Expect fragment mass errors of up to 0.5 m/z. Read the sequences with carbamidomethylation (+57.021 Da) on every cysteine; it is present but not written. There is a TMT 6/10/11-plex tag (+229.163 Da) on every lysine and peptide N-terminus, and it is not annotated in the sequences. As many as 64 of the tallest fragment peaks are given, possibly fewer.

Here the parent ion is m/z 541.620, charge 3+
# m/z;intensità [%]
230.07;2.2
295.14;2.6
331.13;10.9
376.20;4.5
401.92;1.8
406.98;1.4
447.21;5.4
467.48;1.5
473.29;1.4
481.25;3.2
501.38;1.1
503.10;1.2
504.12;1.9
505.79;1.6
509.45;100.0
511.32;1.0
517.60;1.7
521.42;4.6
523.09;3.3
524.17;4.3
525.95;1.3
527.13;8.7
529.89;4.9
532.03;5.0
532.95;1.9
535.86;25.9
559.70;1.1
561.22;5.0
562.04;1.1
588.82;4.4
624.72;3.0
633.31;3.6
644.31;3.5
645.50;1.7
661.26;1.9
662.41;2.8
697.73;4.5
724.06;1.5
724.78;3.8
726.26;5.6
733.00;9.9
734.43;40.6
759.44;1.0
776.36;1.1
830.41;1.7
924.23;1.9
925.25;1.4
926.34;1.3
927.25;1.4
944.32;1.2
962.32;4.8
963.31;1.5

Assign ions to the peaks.
331.13 = b3 2+, 376.20 = y1, 447.21 = y2, 481.25 = b5 2+, 535.86 = precursor-H2O 3+, 561.22 = y3, 562.04 = y3 iso1, 588.82 = b7 2+, 633.31 = a3, 662.41 = y4, 962.32 = y6, 963.31 = y6 iso1

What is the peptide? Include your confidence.
CRDWNTNAK [confident]

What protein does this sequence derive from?
U3 small nucleolar RNA-associated protein 13 (UTP13, Q05946), residues 743 to 751.